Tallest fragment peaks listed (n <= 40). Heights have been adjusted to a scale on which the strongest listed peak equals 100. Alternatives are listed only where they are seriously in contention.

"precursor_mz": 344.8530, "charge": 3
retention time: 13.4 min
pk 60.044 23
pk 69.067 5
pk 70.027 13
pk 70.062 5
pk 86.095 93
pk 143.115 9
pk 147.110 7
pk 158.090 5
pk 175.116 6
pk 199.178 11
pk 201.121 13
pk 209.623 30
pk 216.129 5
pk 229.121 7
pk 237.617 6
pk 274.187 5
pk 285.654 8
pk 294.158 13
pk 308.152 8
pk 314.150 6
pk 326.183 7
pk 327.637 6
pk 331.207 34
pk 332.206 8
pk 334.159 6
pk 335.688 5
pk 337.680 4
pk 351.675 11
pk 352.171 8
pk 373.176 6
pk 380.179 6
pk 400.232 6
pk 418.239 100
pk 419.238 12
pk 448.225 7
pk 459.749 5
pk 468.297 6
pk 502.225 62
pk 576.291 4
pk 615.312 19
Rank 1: TRDEISGVR
Match confidence: 0.99
Competing matches: none
Mods: none
Molecular formula: C41H73N15O16
Theoretical neutral mass: 1031.5360 Da
Share of listed intensity explained: 70%
Bonds covered: 6 of 8
Precursor neutral mass: 1031.537 Da
Order not shown by the fragments: T1-D3
Peak annotations: 175.12: y1, 274.19: y2, 331.21: y3, 418.24: y4, 209.62: y4 2+, 373.18: b3, 502.23: b4, 615.31: b5, 351.68: b6 2+, 380.18: b7 2+, 158.09: y1-NH3, 400.23: y4-H2O, 201.12: IS internal, 60.04: imm(S), 86.10: imm(L/I)

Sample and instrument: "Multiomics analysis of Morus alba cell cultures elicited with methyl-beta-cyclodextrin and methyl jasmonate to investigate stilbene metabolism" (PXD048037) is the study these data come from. Source organism: Morus alba. Sample conditions: material: suspension culture cells; extract: total protein, phenol extraction, tryptic digest. Proteolysis was carried out with trypsin. Fragmentation was carried out by CID, with 6550 iFunnel Q-TOF LC/MS as the instrument.